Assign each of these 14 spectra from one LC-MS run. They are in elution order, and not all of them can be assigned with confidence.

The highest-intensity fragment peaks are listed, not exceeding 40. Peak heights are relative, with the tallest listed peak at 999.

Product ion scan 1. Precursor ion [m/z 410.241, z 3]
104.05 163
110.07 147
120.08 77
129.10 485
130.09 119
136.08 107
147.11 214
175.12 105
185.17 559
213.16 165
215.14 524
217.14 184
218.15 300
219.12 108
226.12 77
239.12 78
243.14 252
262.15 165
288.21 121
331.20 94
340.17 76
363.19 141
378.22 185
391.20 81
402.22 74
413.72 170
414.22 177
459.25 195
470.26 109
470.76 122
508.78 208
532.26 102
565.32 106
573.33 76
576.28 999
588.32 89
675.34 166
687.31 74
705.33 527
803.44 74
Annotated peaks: 129.10 -> y1-H2O, 130.09 -> y1-NH3, 147.11 -> y1, 185.17 -> a2, 213.16 -> b2, 218.15 -> y2, 402.22 -> y7 2+, 459.25 -> y8 2+, 508.78 -> y9 2+, 565.32 -> y10 2+, 675.34 -> y6, 803.44 -> y7
Best candidate: VLVNKVENN[+0.9840]AK
Reliability: low
Runners-up: VLVNKVEN[+0.9840]NAK (very low)
The doubt is over which residue is modified.

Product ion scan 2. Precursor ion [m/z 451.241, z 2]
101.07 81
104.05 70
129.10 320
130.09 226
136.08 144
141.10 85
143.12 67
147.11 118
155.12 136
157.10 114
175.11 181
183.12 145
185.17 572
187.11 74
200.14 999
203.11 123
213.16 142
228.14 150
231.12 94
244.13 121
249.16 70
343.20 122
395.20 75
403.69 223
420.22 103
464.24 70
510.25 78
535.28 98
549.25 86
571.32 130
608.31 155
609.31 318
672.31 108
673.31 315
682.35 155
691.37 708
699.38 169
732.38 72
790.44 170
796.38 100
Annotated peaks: 101.07 -> imm(Q), 129.10 -> y1-H2O, 130.09 -> y1-NH3, 147.11 -> y1, 175.11 -> a2, 203.11 -> b2, 244.13 -> y2, 343.20 -> y3, 571.32 -> y5, 682.35 -> y6-NH3, 699.38 -> y6
Best candidate: TTQDLVD[-18.0106]K
Reliability: fairly high

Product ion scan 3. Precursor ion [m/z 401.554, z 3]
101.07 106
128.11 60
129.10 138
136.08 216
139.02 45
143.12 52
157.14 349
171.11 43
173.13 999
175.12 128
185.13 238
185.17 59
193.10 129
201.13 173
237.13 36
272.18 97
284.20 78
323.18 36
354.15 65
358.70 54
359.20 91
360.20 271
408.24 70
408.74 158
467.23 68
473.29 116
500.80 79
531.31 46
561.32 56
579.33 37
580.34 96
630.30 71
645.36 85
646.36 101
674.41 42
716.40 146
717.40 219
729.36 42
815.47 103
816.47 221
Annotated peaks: 136.08 -> imm(Y), 175.12 -> y1, 354.15 -> b3, 360.20 -> y4, 467.23 -> b4, 473.29 -> y5, 630.30 -> b5, 729.36 -> b6
Best candidate: THDIYVIGGAR picked at isotope +1
Reliability: high

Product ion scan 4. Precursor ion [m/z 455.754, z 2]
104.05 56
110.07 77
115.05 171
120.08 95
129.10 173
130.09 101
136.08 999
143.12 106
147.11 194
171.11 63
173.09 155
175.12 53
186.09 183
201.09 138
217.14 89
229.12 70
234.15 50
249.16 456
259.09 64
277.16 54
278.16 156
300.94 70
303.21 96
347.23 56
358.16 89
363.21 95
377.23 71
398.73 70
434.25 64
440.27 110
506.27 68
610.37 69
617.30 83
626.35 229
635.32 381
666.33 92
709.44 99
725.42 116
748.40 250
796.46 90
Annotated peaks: 110.07 -> imm(H), 115.05 -> b1, 129.10 -> y1-H2O, 130.09 -> y1-NH3, 147.11 -> y1, 186.09 -> b2, 303.21 -> y3, 363.21 -> y6 2+, 398.73 -> y7 2+, 440.27 -> y4, 626.35 -> y5, 725.42 -> y6, 796.46 -> y7
Best candidate: [+43.0058]-AAVWHGVK
Reliability: fairly high

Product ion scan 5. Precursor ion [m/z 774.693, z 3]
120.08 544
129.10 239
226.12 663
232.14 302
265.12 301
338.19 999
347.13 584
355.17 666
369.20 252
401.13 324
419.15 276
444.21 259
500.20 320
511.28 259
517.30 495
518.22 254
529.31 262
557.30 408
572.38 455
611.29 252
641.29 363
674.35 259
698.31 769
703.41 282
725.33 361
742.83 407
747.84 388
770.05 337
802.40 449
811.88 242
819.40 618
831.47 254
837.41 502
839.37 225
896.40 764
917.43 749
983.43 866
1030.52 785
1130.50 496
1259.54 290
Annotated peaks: 120.08 -> imm(F), 226.12 -> internal PQ, 265.12 -> a2, 338.19 -> y2, 355.17 -> internal PQE, 611.29 -> y5, 725.33 -> y6, 742.83 -> y13 2+, 819.40 -> b7-H2O, 837.41 -> b7, 839.37 -> y7, 896.40 -> y8, 917.43 -> b8-NH3, 983.43 -> y9, 1130.50 -> y10, 1259.54 -> y11
Best candidate: EYSKDTLPQEFSGNNTGDYR picked at isotope +1
Reliability: fairly high

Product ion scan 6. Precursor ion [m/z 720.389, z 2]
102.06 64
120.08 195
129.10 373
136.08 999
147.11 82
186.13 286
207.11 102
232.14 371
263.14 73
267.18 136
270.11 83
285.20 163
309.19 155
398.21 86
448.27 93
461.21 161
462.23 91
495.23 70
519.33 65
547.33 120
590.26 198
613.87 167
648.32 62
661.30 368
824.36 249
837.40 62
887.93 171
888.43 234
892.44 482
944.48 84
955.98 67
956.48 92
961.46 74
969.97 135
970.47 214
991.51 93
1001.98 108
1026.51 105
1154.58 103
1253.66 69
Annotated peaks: 120.08 -> imm(F), 129.10 -> y1-H2O, 136.08 -> imm(Y), 147.11 -> y1, 186.13 -> b2, 263.14 -> internal VY, 267.18 -> b3-H2O, 285.20 -> b3, 448.27 -> b4, 519.33 -> a5, 547.33 -> b5, 648.32 -> y5, 892.44 -> y7, 991.51 -> y8, 1154.58 -> y9
Best candidate: GKVYVPFWNSNK picked at isotope +1
Reliability: high

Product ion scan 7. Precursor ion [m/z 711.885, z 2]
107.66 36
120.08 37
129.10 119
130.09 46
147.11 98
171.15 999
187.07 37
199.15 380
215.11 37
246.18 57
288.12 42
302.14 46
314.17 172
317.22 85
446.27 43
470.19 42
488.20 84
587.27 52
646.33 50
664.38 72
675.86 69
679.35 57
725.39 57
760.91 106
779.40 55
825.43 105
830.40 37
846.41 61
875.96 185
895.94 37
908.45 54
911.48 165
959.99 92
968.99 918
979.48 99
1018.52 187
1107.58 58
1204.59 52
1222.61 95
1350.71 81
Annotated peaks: none
Best candidate: none found

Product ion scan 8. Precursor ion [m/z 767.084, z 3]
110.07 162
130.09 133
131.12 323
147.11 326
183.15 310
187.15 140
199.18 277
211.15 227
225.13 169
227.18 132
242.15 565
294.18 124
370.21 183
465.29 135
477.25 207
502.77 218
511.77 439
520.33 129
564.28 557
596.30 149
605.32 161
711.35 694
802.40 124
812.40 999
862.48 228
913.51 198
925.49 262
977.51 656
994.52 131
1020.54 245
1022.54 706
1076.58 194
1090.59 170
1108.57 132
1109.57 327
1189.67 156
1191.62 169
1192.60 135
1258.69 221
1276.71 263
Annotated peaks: 110.07 -> imm(H), 183.15 -> internal PL-CO, 199.18 -> internal LL-CO, 211.15 -> internal PL, 225.13 -> b2-NH3, 227.18 -> internal LL, 242.15 -> b2, 370.21 -> b3, 465.29 -> b4-H2O, 477.25 -> y4, 502.77 -> y9-H2O 2+, 511.77 -> y9 2+, 564.28 -> y5, 711.35 -> y6, 802.40 -> y14 2+, 812.40 -> y7, 925.49 -> y8, 1020.54 -> y18-NH3 2+, 1022.54 -> y9, 1076.58 -> b9, 1109.57 -> y10, 1189.67 -> b10, 1258.69 -> b11-H2O, 1276.71 -> b11
Best candidate: LQQLLVHEDISPLTFSSQSR picked at isotope +1
Reliability: high

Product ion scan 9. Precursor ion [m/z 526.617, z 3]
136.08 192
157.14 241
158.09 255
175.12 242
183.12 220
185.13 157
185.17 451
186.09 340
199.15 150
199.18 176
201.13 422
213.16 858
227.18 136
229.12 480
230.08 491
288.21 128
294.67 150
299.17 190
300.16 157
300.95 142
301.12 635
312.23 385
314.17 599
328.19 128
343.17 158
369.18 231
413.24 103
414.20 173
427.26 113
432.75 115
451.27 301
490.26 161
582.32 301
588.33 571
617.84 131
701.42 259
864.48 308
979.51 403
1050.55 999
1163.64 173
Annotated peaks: 136.08 -> imm(Y), 157.14 -> internal AI-CO, 158.09 -> y1-NH3, 175.12 -> y1, 185.13 -> internal AI, 186.09 -> internal NA, 201.13 -> a2, 229.12 -> b2, 230.08 -> internal DN, 288.21 -> y2, 294.67 -> y4 2+, 299.17 -> internal NAI, 300.16 -> internal IAD, 301.12 -> internal DNA, 343.17 -> b3, 414.20 -> b4, 432.75 -> y6 2+, 451.27 -> y3, 490.26 -> y7 2+, 582.32 -> y9 2+, 588.33 -> y4, 617.84 -> y10 2+, 701.42 -> y5, 864.48 -> y6, 979.51 -> y7, 1050.55 -> y8, 1163.64 -> y9
Best candidate: IDNAIADYLHYIR picked at isotope +1
Reliability: high

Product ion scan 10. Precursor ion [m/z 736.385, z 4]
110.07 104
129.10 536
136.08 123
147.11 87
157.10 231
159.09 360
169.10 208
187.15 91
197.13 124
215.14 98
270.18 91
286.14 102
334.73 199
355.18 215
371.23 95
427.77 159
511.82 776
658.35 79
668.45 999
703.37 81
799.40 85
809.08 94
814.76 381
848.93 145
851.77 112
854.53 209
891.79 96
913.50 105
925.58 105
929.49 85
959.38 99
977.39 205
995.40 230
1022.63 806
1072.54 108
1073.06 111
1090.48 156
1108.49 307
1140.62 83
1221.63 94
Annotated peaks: 110.07 -> imm(H), 129.10 -> a2, 136.08 -> imm(Y), 147.11 -> y1, 157.10 -> b2, 270.18 -> b3, 371.23 -> b4, 703.37 -> y11 2+, 814.76 -> y20 3+, 1140.62 -> y9, 1221.63 -> y20 2+
Best candidate: GVLTEPNSPHYDLIHQFNTLQNYIK picked at isotope +1
Reliability: fairly high

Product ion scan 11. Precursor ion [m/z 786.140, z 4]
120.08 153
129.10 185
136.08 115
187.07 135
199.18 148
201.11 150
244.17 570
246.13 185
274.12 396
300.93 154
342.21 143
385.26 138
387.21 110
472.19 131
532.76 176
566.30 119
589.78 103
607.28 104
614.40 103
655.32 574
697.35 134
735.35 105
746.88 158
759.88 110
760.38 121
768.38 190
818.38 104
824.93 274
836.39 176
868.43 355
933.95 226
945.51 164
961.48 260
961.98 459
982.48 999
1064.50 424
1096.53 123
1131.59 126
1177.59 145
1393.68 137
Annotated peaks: 120.08 -> imm(F), 136.08 -> imm(Y), 187.07 -> b2, 246.13 -> internal WS-CO, 274.12 -> internal WS, 342.21 -> internal LDL, 385.26 -> y3, 472.19 -> internal PMNE, 532.76 -> b9 2+, 566.30 -> y9 2+, 607.28 -> b5, 614.40 -> y5, 655.32 -> y16 3+, 697.35 -> y11 2+, 735.35 -> b6, 746.88 -> y12 2+, 760.38 -> b13 2+, 818.38 -> b7-H2O, 836.39 -> b7, 868.43 -> y14 2+, 933.95 -> y15 2+, 945.51 -> y8, 982.48 -> y16 2+, 1064.50 -> b9, 1096.53 -> y18 2+, 1131.59 -> y9, 1177.59 -> b10, 1393.68 -> y11
Best candidate: ADEKYQTLDLPMNEVFDWSEDKTPLR picked at isotope +1
Reliability: high

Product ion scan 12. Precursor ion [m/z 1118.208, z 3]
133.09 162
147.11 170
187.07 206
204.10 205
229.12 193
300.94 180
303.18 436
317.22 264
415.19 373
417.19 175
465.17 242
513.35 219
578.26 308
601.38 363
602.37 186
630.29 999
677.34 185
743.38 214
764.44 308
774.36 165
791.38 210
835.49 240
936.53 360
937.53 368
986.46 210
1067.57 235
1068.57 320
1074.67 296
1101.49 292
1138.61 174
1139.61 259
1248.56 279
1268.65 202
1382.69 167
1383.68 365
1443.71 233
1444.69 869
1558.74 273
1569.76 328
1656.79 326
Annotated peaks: none
Best candidate: no peptide assigned

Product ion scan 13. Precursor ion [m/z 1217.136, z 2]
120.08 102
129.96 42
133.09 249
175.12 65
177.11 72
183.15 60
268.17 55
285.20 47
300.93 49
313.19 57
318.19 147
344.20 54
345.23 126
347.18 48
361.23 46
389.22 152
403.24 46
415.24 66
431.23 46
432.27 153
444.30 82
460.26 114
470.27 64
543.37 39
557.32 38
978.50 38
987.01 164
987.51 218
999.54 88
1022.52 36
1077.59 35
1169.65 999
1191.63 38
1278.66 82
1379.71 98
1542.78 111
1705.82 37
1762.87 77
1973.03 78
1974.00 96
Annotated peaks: 120.08 -> imm(F), 175.12 -> y1, 268.17 -> internal PIG, 318.19 -> b3, 345.23 -> y3, 361.23 -> a4, 389.22 -> b4, 403.24 -> internal LFAA, 431.23 -> internal PIGY, 432.27 -> a5, 444.30 -> y4, 460.26 -> b5, 543.37 -> y5, 557.32 -> b6, 978.50 -> y18-NH3 2+, 987.01 -> y18 2+, 987.51 -> y18 2+ isotope, 1022.52 -> y19 2+, 1077.59 -> y10, 1191.63 -> y11, 1278.66 -> y12, 1379.71 -> y13, 1542.78 -> y14, 1705.82 -> y15, 1762.87 -> y16, 1973.03 -> y18
Best candidate: GLFAAPIGYYTSNNSGEFVVGIR picked at isotope +1
Reliability: high

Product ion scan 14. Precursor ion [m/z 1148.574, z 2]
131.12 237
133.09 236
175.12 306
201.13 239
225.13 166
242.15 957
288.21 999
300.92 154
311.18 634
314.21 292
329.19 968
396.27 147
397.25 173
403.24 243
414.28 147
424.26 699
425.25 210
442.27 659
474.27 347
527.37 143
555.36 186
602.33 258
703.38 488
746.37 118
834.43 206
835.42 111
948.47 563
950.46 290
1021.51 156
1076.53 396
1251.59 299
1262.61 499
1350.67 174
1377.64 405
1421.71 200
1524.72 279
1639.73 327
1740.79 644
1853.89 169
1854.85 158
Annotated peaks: 175.12 -> y1, 201.13 -> internal SL, 225.13 -> b2-NH3, 242.15 -> b2, 288.21 -> y2, 311.18 -> b3-H2O, 314.21 -> internal SLI, 329.19 -> b3, 403.24 -> y3, 414.28 -> a4, 424.26 -> b4-H2O, 442.27 -> b4, 474.27 -> y4, 555.36 -> b5, 602.33 -> y5, 703.38 -> y6, 834.43 -> y7, 948.47 -> y8, 1076.53 -> y9, 1262.61 -> y10, 1377.64 -> y11, 1524.72 -> y12, 1639.73 -> y13, 1740.79 -> y14, 1853.89 -> y15
Best candidate: IQSLITDFDWQNMTQADLR picked at isotope +1
Reliability: high

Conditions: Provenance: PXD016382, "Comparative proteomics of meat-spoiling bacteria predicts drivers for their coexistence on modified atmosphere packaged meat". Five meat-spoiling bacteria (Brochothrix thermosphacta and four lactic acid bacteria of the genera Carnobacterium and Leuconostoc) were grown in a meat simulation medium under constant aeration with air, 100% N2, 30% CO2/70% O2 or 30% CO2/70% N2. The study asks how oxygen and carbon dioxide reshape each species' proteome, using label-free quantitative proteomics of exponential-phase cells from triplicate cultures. Conditions of this sample: material: bacterial cells; medium: meat simulation medium; time: exponential growth phase. The proteins were cleaved with trypsin. Instrument used: Q Exactive HF-X. Fragmentation used: HCD.